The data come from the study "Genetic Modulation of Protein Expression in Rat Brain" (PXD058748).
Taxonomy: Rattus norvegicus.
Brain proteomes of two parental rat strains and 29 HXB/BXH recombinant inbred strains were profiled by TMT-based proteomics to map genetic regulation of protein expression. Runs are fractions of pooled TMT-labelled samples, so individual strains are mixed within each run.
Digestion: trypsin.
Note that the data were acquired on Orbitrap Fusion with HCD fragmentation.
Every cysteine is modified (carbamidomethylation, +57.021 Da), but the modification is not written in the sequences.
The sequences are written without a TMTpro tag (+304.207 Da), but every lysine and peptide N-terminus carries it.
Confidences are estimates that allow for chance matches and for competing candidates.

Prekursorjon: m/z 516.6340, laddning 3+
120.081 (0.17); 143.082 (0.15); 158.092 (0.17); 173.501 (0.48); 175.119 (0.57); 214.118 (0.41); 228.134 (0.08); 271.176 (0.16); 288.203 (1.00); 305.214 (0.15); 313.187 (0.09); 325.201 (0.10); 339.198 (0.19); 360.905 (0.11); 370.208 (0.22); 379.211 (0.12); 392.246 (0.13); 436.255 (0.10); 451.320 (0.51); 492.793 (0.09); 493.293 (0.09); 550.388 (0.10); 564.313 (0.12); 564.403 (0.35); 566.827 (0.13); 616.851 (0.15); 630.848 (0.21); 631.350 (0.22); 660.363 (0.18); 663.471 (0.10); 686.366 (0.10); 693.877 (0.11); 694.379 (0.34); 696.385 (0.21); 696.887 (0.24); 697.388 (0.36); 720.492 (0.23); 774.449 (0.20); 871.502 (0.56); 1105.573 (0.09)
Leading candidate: SERPPIFEIR (99%)
Elemental formula: C64[13C]7H115N17[15N]2O19; Share of listed intensity explained: 53%; Source protein: Prolow-density lipoprotein receptor-related protein 1 (Lrp1, G3V928); Position in protein: 785-794; Organism: Rattus norvegicus; Order taken from the database: E2-R3, F7-E8
Fragment assignments:
mz,ion
120.081,F immonium
158.092,y1-NH3
175.119,y1
271.176,y2-NH3
288.203,y2
305.214,whole tag
339.198,b3²⁺
379.211,b4-NH3²⁺
392.246,b1
436.255,b5²⁺
492.793,b6²⁺
493.293,a2
564.313,y4
630.848,b8²⁺
631.350,b8²⁺ isotope
660.363,b3-NH3
697.388,int PPIFEI
774.449,b4
871.502,b5